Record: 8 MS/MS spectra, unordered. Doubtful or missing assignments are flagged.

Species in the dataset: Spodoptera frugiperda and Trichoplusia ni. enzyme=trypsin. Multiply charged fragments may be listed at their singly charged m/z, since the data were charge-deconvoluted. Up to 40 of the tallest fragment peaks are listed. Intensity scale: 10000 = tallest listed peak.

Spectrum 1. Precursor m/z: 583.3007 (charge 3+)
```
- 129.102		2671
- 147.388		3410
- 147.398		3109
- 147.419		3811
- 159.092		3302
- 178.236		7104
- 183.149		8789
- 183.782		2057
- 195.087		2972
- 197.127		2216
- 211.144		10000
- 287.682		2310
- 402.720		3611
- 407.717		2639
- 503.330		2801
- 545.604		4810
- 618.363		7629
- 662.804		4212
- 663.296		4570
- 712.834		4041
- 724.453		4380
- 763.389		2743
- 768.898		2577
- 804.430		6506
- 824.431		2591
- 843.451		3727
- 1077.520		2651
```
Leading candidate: LPLVSC[+57.0215]GTDWDTVRK selected as M+1 (prob. 90%)
PTMs: carbamidomethylation on C6 | Chemical formula: C76H123N21O24S | Theoretical neutral mass: 1745.8771 Da | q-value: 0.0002 | Measured neutral mass: 1746.880 Da (M+1 peak)
Fragment ions:
```
- 129.102		2671 y1-H2O
- 147.388		3410 ?
- 147.398		3109 ?
- 147.419		3811 ?
- 159.092		3302 immonium W
- 178.236		7104 ?
- 183.149		8789 a2
- 183.782		2057 ?
- 195.087		2972 ?
- 197.127		2216 ?
- 211.144		10000 b2
- 287.682		2310 ?
- 402.720		3611 y6++
- 407.717		2639 ?
- 503.330		2801 y4
- 545.604		4810 ?
- 618.363		7629 y5
- 662.804		4212 y11++
- 663.296		4570 ?
- 712.834		4041 ?
- 724.453		4380 ?
- 763.389		2743 ?
- 768.898		2577 ?
- 804.430		6506 y6
- 824.431		2591 ?
- 843.451		3727 ?
- 1077.520		2651 y9
```

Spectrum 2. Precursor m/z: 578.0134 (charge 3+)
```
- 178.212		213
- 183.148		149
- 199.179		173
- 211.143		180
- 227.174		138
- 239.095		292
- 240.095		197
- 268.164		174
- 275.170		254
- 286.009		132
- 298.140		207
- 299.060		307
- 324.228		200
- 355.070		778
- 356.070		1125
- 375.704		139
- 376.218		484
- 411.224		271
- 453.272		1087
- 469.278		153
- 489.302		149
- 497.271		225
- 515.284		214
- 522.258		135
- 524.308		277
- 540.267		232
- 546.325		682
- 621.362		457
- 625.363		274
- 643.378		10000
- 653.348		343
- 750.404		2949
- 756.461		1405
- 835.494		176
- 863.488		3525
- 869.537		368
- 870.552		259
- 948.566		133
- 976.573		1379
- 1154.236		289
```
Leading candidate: PLIEPAELLLPGLTGAK (prob. 99%)
PTMs: none | Chemical formula: C81H138N18O23 | Theoretical neutral mass: 1731.0182 Da | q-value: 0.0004 | Measured neutral mass: 1731.018 Da
Fragment ions:
```
- 178.212		213 ?
- 183.148		149 a2
- 199.179		173 int. LI-CO
- 211.143		180 b2
- 227.174		138 int. LI
- 239.095		292 ?
- 240.095		197 ?
- 268.164		174 int. LPG
- 275.170		254 y3
- 286.009		132 ?
- 298.140		207 int. EPA
- 299.060		307 ?
- 324.228		200 b3
- 355.070		778 ?
- 356.070		1125 ?
- 375.704		139 ?
- 376.218		484 y4
- 411.224		271 int. IEPA
- 453.272		1087 b4
- 469.278		153 ?
- 489.302		149 y5
- 497.271		225 int. PGLTGA
- 515.284		214 ?
- 522.258		135 ?
- 524.308		277 int. PAELL
- 540.267		232 ?
- 546.325		682 y6
- 621.362		457 b6
- 625.363		274 y7-H2O
- 643.378		10000 y7
- 653.348		343 ?
- 750.404		2949 b7
- 756.461		1405 y8
- 835.494		176 a8
- 863.488		3525 b8
- 869.537		368 y9
- 870.552		259 ?
- 948.566		133 ?
- 976.573		1379 b9
- 1154.236		289 ?
```

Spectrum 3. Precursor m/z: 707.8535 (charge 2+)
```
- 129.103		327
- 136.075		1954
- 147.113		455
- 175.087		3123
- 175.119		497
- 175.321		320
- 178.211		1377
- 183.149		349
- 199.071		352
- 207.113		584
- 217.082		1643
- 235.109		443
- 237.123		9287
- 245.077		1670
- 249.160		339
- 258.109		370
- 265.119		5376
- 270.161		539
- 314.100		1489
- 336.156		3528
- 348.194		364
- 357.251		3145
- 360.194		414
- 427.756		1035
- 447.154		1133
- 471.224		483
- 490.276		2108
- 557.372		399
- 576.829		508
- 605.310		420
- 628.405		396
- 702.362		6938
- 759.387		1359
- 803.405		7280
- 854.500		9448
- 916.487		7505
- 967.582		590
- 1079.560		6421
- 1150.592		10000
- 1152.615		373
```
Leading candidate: TYAYLTPDLW[+15.9949]R (prob. 75%)
Measured neutral mass: 1413.692 Da
Fragment ions:
```
- 129.103		327 ?
- 136.075		1954 immonium Y
- 147.113		455 ?
- 175.087		3123 ?
- 175.119		497 y1
- 175.321		320 ?
- 178.211		1377 ?
- 183.149		349 ?
- 199.071		352 ?
- 207.113		584 int. YA-CO
- 217.082		1643 ?
- 235.109		443 int. YA
- 237.123		9287 a2
- 245.077		1670 ?
- 249.160		339 ?
- 258.109		370 ?
- 265.119		5376 b2
- 270.161		539 ?
- 314.100		1489 ?
- 336.156		3528 b3
- 348.194		364 int. AYL
- 357.251		3145 ?
- 360.194		414 ?
- 427.756		1035 ?
- 447.154		1133 ?
- 471.224		483 ?
- 490.276		2108 y3
- 557.372		399 ?
- 576.829		508 ?
- 605.310		420 y4
- 628.405		396 ?
- 702.362		6938 y5
- 759.387		1359 ?
- 803.405		7280 y6
- 854.500		9448 ?
- 916.487		7505 y7
- 967.582		590 ?
- 1079.560		6421 y8
- 1150.592		10000 y9
- 1152.615		373 ?
```

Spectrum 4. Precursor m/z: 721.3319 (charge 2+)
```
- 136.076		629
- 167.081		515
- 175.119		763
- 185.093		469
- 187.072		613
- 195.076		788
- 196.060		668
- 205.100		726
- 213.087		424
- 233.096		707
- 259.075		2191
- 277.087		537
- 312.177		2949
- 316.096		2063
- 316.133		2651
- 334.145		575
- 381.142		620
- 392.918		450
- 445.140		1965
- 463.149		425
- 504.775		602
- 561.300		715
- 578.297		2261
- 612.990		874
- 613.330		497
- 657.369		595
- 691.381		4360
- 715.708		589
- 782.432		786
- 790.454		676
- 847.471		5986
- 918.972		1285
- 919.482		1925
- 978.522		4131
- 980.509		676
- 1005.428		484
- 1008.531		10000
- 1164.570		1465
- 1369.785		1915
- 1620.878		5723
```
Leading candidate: EM[+15.9949]GEMGVLGC[+57.0215]TIK selected as M+1 (prob. 99%)
PTMs: oxidation on M2 and carbamidomethylation on C10 | Chemical formula: C58H101N15O21S3 | Theoretical neutral mass: 1439.6459 Da | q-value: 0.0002 | Measured neutral mass: 1440.649 Da (M+1 peak)
Fragment ions:
```
- 136.076		629 ?
- 167.081		515 ?
- 175.119		763 ?
- 185.093		469 ?
- 187.072		613 ?
- 195.076		788 ?
- 196.060		668 ?
- 205.100		726 ?
- 213.087		424 b2-CH4SO
- 233.096		707 ?
- 259.075		2191 b2-H2O
- 277.087		537 b2
- 312.177		2949 ?
- 316.096		2063 b3-H2O
- 316.133		2651 ?
- 334.145		575 ?
- 381.142		620 ?
- 392.918		450 ?
- 445.140		1965 b4-H2O
- 463.149		425 b4
- 504.775		602 ?
- 561.300		715 ?
- 578.297		2261 y5
- 612.990		874 ?
- 613.330		497 ?
- 657.369		595 ?
- 691.381		4360 y6
- 715.708		589 ?
- 782.432		786 ?
- 790.454		676 y7
- 847.471		5986 y8
- 918.972		1285 ?
- 919.482		1925 ?
- 978.522		4131 y9
- 980.509		676 ?
- 1005.428		484 ?
- 1008.531		10000 ?
- 1164.570		1465 y11
- 1369.785		1915 ?
- 1620.878		5723 ?
```

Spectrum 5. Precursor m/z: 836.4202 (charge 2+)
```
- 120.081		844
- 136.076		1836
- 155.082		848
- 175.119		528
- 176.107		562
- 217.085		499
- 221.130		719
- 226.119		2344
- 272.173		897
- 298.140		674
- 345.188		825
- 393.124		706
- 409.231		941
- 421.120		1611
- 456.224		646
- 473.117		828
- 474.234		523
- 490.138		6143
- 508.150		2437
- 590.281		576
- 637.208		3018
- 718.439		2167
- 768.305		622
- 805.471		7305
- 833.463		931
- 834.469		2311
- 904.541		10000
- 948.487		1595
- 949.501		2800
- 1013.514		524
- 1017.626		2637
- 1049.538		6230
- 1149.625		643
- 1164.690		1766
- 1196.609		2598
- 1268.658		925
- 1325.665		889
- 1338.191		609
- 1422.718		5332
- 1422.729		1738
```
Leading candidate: C[+57.0215]N[-17.0265]YSFIVSPIVHPR (prob. 75%)
Measured neutral mass: 1670.826 Da
Fragment ions:
```
- 120.081		844 immonium F
- 136.076		1836 immonium Y
- 155.082		848 ?
- 175.119		528 y1
- 176.107		562 ?
- 217.085		499 ?
- 221.130		719 ?
- 226.119		2344 ?
- 272.173		897 y2
- 298.140		674 ?
- 345.188		825 ?
- 393.124		706 a3
- 409.231		941 y3
- 421.120		1611 b3
- 456.224		646 ?
- 473.117		828 ?
- 474.234		523 ?
- 490.138		6143 b4-H2O
- 508.150		2437 b4
- 590.281		576 ?
- 637.208		3018 b5-H2O
- 718.439		2167 y6
- 768.305		622 b6
- 805.471		7305 y7
- 833.463		931 ?
- 834.469		2311 ?
- 904.541		10000 y8
- 948.487		1595 ?
- 949.501		2800 ?
- 1013.514		524 ?
- 1017.626		2637 y9
- 1049.538		6230 ?
- 1149.625		643 ?
- 1164.690		1766 y10
- 1196.609		2598 ?
- 1268.658		925 ?
- 1325.665		889 ?
- 1338.191		609 ?
- 1422.718		5332 ?
- 1422.729		1738 ?
```

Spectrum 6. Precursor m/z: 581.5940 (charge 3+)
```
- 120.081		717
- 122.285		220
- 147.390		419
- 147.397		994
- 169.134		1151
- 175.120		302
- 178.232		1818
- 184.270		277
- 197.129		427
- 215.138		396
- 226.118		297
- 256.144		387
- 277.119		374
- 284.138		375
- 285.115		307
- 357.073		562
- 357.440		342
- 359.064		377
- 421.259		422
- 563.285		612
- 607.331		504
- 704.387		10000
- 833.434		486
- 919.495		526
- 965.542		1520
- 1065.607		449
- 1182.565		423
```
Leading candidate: EAFESGC[+57.0215]QEPWVFR selected as M+1 (prob. 90%)
PTMs: carbamidomethylation on C7 | Chemical formula: C78H108N20O24S | Theoretical neutral mass: 1740.7566 Da | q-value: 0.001 | Measured neutral mass: 1741.760 Da (M+1 peak)
Fragment ions:
```
- 120.081		717 immonium F
- 122.285		220 ?
- 147.390		419 ?
- 147.397		994 ?
- 169.134		1151 ?
- 175.120		302 y1
- 178.232		1818 ?
- 184.270		277 ?
- 197.129		427 ?
- 215.138		396 ?
- 226.118		297 ?
- 256.144		387 int. PW-CO
- 277.119		374 int. FE
- 284.138		375 int. PW
- 285.115		307 ?
- 357.073		562 ?
- 357.440		342 ?
- 359.064		377 ?
- 421.259		422 y3
- 563.285		612 ?
- 607.331		504 y4
- 704.387		10000 y5
- 833.434		486 y6
- 919.495		526 ?
- 965.542		1520 ?
- 1065.607		449 ?
- 1182.565		423 ?
```

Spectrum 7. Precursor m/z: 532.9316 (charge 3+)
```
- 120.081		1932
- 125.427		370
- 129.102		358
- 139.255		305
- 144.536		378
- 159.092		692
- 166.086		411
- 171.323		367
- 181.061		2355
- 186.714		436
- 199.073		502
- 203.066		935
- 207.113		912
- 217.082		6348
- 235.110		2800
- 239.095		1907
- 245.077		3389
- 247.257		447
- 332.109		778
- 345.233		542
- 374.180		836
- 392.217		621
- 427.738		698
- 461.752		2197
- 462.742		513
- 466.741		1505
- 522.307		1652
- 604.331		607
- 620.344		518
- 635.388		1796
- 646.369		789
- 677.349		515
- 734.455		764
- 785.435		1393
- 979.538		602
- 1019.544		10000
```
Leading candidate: DESFVPHGQLLHAF (prob. 99%)
PTMs: none | Chemical formula: C74H105N19O21 | Theoretical neutral mass: 1595.7732 Da | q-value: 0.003 | Measured neutral mass: 1595.773 Da | Specificity: one end was not made by the enzyme
Fragment ions:
```
- 120.081		1932 immonium F
- 125.427		370 ?
- 129.102		358 ?
- 139.255		305 ?
- 144.536		378 ?
- 159.092		692 ?
- 166.086		411 y1
- 171.323		367 ?
- 181.061		2355 ?
- 186.714		436 ?
- 199.073		502 ?
- 203.066		935 ?
- 207.113		912 int. SF-CO
- 217.082		6348 a2
- 235.110		2800 int. SF
- 239.095		1907 ?
- 245.077		3389 b2
- 247.257		447 ?
- 332.109		778 b3
- 345.233		542 ?
- 374.180		836 y3
- 392.217		621 ?
- 427.738		698 ?
- 461.752		2197 y8++
- 462.742		513 ?
- 466.741		1505 ?
- 522.307		1652 ?
- 604.331		607 ?
- 620.344		518 ?
- 635.388		1796 ?
- 646.369		789 int. PHGQLL
- 677.349		515 ?
- 734.455		764 ?
- 785.435		1393 y7
- 979.538		602 ?
- 1019.544		10000 y9
```

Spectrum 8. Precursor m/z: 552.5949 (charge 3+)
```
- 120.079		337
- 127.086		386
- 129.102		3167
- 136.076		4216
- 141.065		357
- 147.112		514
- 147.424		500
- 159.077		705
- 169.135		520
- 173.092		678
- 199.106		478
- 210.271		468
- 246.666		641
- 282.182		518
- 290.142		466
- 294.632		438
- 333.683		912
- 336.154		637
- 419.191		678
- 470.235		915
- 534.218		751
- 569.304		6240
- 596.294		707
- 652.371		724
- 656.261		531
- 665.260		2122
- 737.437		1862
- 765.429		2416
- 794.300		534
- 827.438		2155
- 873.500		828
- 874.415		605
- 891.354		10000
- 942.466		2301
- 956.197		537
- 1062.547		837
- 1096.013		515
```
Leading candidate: RSPEVPVPEMN[+0.9840]EDR (prob. 99%)
PTMs: deamidation on N11 | Chemical formula: C68H110N20O26S | Theoretical neutral mass: 1654.7621 Da | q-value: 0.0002 | Measured neutral mass: 1654.763 Da
Fragment ions:
```
- 120.079		337 ?
- 127.086		386 ?
- 129.102		3167 ?
- 136.076		4216 ?
- 141.065		357 ?
- 147.112		514 ?
- 147.424		500 ?
- 159.077		705 ?
- 169.135		520 ?
- 173.092		678 ?
- 199.106		478 ?
- 210.271		468 ?
- 246.666		641 ?
- 282.182		518 ?
- 290.142		466 ?
- 294.632		438 ?
- 333.683		912 b6++
- 336.154		637 ?
- 419.191		678 y3
- 470.235		915 b4
- 534.218		751 y4
- 569.304		6240 b5
- 596.294		707 ?
- 652.371		724 ?
- 656.261		531 ?
- 665.260		2122 y5
- 737.437		1862 a7
- 765.429		2416 b7
- 794.300		534 y6
- 827.438		2155 ?
- 873.500		828 ?
- 874.415		605 ?
- 891.354		10000 y7
- 942.466		2301 ?
- 956.197		537 ?
- 1062.547		837 ?
- 1096.013		515 ?
```